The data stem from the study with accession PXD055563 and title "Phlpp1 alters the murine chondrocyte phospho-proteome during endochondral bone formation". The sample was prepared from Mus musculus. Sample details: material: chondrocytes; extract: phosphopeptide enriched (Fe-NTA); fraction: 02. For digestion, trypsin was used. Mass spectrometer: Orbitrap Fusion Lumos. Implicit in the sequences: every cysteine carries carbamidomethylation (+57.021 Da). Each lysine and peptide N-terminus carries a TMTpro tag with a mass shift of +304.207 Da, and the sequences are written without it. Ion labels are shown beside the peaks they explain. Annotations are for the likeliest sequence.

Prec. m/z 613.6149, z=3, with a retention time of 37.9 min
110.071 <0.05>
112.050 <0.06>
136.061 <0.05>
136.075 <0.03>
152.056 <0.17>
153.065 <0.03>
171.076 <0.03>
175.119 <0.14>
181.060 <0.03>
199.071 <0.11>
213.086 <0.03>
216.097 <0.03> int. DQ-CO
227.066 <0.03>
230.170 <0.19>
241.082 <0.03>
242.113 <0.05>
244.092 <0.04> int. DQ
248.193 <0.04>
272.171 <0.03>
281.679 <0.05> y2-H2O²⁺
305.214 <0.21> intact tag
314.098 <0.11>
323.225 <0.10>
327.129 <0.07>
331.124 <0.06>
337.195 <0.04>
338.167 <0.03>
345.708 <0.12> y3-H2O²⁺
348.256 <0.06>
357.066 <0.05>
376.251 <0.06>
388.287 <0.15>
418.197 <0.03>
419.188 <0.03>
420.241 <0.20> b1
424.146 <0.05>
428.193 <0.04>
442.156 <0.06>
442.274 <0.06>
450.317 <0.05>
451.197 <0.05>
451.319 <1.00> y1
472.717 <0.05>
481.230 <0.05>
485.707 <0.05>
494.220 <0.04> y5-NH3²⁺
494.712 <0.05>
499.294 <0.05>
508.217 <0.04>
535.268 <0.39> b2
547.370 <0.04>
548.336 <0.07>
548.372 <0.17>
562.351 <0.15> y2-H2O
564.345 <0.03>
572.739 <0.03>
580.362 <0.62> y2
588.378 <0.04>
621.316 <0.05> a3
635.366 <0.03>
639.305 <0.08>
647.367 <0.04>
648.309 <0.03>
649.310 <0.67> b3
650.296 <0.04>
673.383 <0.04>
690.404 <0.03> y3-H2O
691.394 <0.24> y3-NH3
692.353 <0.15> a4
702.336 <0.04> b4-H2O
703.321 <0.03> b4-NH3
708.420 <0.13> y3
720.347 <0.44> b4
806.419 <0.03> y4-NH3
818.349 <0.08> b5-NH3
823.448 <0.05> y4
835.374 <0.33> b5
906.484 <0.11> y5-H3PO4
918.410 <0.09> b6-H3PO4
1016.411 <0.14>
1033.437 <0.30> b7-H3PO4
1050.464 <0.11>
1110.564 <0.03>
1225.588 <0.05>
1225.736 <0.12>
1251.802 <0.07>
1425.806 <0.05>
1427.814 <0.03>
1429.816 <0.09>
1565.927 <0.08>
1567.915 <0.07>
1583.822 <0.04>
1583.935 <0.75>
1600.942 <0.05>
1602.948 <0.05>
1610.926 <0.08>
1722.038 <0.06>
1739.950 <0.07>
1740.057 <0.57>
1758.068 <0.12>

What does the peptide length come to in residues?
Residue count: 10.

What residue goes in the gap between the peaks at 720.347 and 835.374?
The spacing comes out at 115.027. That corresponds to aspartate (D), residue mass 115.027.

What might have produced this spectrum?
DDNADT(ph)DQEK, secure